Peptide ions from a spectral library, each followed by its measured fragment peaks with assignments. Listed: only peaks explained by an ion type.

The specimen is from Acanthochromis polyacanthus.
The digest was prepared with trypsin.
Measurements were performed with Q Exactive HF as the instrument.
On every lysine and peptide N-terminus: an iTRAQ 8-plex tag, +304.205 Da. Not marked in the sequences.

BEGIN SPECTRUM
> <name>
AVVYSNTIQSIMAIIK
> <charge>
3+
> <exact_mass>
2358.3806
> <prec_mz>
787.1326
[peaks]
101.071 / 6% = immonium Q,
104.053 / 6% = immonium M,
136.076 / 7% = immonium Y,
198.087 / 33% = NT-H2O internal,
216.098 / 15% = NT internal,
305.210 / 26% = cleaved tag,
311.171 / 15% = NTI-H2O internal,
316.170 / 5% = IMA internal,
329.182 / 7% = NTI internal,
376.248 / 23% = b1,
403.198 / 4% = SIMA internal,
451.316 / 100% = y1,
475.318 / 30% = b2,
564.400 / 68% = y2,
574.387 / 42% = b3,
677.483 / 33% = y3,
737.447 / 22% = b4,
748.521 / 28% = y4,
824.473 / 6% = b5,
879.558 / 37% = y5,
938.519 / 14% = b6,
1021.559 / 19% = b7-H2O,
1039.571 / 41% = b7,
1134.642 / 6% = b8-H2O,
1152.652 / 17% = b8,
1349.740 / 15% = b10-H2O
END SPECTRUM
Confidence: confident

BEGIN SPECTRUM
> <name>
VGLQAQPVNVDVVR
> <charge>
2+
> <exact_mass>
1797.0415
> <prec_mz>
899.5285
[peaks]
175.119 / 59% = y1,
305.211 / 34% = cleaved tag,
373.256 / 49% = y3,
376.283 / 13% = a1,
404.279 / 100% = b1,
461.300 / 52% = b2,
574.390 / 16% = b3,
702.441 / 11% = b4,
897.522 / 52% = y8,
901.540 / 38% = b6,
1096.600 / 15% = y10,
1224.690 / 15% = y11,
1394.777 / 65% = y13
END SPECTRUM
Confidence: confident

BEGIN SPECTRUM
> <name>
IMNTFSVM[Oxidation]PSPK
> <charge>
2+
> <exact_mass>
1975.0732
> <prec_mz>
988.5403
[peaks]
305.210 / 37% = cleaved tag,
390.299 / 18% = a1,
418.294 / 100% = b1,
451.316 / 32% = y1,
548.370 / 45% = y2,
549.333 / 14% = b2,
635.395 / 5% = y3,
663.377 / 9% = b3,
732.455 / 30% = y4,
764.423 / 8% = b4,
815.493 / 10% = y5-CH4SO,
911.497 / 9% = b5,
980.512 / 7% = b6-H2O,
998.535 / 12% = b6,
1079.585 / 10% = b7-H2O,
1097.596 / 11% = b7,
1180.631 / 10% = b8-CH4SO,
1244.628 / 6% = b8,
1494.779 / 5% = y11-CH4SO
END SPECTRUM
Confidence: confident

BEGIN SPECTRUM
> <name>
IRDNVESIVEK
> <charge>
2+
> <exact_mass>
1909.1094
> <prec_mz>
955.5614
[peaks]
305.210 / 35% = cleaved tag,
418.294 / 24% = b1,
451.315 / 100% = y1,
550.805 / 7% = b7-H2O^2,
559.808 / 12% = b7^2,
562.347 / 7% = y2-H2O,
574.396 / 9% = b2,
580.357 / 27% = y2,
607.342 / 8% = b8-H2O^2,
679.429 / 20% = y3,
689.423 / 27% = b3,
879.542 / 11% = y5,
946.558 / 7% = precursor-H2O^2,
947.050 / 18% = precursor-NH3^2,
1031.579 / 23% = b6,
1203.697 / 13% = y8-H2O,
1231.693 / 13% = b8,
1302.769 / 8% = a9,
1330.769 / 11% = b9,
1431.812 / 8% = a10,
1459.806 / 32% = b10
END SPECTRUM
Confidence: confident